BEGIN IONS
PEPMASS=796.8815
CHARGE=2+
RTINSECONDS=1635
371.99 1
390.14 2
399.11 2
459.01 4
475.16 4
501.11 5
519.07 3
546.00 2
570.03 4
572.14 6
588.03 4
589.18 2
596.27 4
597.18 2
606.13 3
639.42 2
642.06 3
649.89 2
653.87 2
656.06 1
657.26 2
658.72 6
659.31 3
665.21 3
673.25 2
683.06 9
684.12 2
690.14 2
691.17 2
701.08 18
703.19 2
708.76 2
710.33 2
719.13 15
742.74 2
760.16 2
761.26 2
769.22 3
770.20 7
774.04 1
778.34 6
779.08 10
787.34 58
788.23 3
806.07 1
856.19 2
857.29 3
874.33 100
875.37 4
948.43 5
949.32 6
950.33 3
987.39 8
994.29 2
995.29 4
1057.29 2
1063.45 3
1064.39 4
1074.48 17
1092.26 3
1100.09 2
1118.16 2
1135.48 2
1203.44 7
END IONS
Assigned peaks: b3 (390.14); y4 (475.16); b4-18 (501.11); b4 (519.07); y5-17 (572.14); b5 (606.13); y12^2 (658.72); y6-17 (673.25); b6 (719.13); y7-18 (769.22); y7-17 (770.20); a7 (778.34); y7 (787.34); y8-17 (857.29); y8 (874.33); y9 (987.39); y10 (1074.48); y11 (1203.44)
Candidates:
- EFLESISPTNNADR (confidence 0.99)
Mods: none | Monoisotopic mass: 1591.7478 Da | Precursor error: +0.4 ppm | Bond coverage: 7 of 13 | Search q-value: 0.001 | Observed mass: 1591.748 Da | Residues whose order the peaks leave open: E1-F2, P8-N10, N11-R14

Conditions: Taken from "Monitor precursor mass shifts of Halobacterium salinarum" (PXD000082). The study covers Halobacterium salinarum and Homo sapiens. Experimental condition: strain: NRC-1; material: gas vesicle-depleted cell lysate; medium: complex Halobacterium medium with trace metals (CM+). Proteins were proteolysed with trypsin. Mass spectrometer LTQ Orbitrap, fragmentation CID. Fragment m/z values are accurate only to about 0.5.